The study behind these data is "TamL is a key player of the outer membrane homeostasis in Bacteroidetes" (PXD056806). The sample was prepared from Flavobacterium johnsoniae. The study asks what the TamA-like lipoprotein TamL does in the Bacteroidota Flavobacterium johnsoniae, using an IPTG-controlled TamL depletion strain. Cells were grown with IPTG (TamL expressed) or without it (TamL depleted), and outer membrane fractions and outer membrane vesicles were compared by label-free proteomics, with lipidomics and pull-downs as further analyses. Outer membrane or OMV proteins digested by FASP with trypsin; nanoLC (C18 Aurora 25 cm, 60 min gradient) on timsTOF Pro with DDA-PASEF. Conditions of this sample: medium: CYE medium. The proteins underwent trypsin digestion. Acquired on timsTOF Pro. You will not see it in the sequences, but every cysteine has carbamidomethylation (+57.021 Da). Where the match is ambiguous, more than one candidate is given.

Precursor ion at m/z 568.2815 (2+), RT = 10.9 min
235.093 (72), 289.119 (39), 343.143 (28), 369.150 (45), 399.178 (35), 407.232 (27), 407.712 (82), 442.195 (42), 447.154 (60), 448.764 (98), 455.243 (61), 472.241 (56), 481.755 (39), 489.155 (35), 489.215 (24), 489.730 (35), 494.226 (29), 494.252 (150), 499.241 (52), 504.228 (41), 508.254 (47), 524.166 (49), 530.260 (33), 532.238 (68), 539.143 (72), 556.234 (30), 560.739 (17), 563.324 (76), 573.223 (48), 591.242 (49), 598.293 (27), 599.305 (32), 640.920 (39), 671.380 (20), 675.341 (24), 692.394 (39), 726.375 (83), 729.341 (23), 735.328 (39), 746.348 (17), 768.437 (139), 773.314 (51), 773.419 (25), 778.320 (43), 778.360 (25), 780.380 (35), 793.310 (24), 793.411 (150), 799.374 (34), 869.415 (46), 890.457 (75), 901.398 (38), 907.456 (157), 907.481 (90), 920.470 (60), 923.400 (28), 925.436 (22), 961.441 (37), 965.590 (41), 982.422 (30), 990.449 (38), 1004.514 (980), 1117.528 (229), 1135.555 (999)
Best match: MPNTERPYK (confidence 99%)
Modifications: none
Molecular formula: C49H78N14O15S
Precursor error: -0.6 ppm
Cleavages seen: 5 of 8
Source protein: Amino acid/polyamine/organocation transporter, APC superfamily (SAMN05444388_11329, A0A1M5U702)
Organism: Flavobacterium johnsoniae
Assignments:
235.093 72 ?
289.119 39 ?
343.143 28 b3
369.150 45 ?
399.178 35 ?
407.232 27 y3
407.712 82 ?
442.195 42 ?
447.154 60 ?
448.764 98 ?
455.243 61 ?
472.241 56 ?
481.755 39 ?
489.155 35 ?
489.215 24 ?
489.730 35 ?
494.226 29 ?
494.252 150 y8-NH3^2
499.241 52 ?
504.228 41 ?
508.254 47 ?
524.166 49 ?
530.260 33 ?
532.238 68 ?
539.143 72 ?
556.234 30 ?
560.739 17 ?
563.324 76 y4
573.223 48 b5
591.242 49 ?
598.293 27 internal PNTER
599.305 32 ?
640.920 39 ?
671.380 20 ?
675.341 24 y5-NH3
692.394 39 ?
726.375 83 ?
729.341 23 b6
735.328 39 ?
746.348 17 ?
768.437 139 ?
773.314 51 ?
773.419 25 ?
778.320 43 ?
778.360 25 ?
780.380 35 ?
793.310 24 ?
793.411 150 y6
799.374 34 ?
869.415 46 ?
890.457 75 ?
901.398 38 ?
907.456 157 y7
907.481 90 ?
920.470 60 ?
923.400 28 ?
925.436 22 ?
961.441 37 ?
965.590 41 ?
982.422 30 ?
990.449 38 ?
1004.514 980 y8
1117.528 229 ?
1135.555 999 parent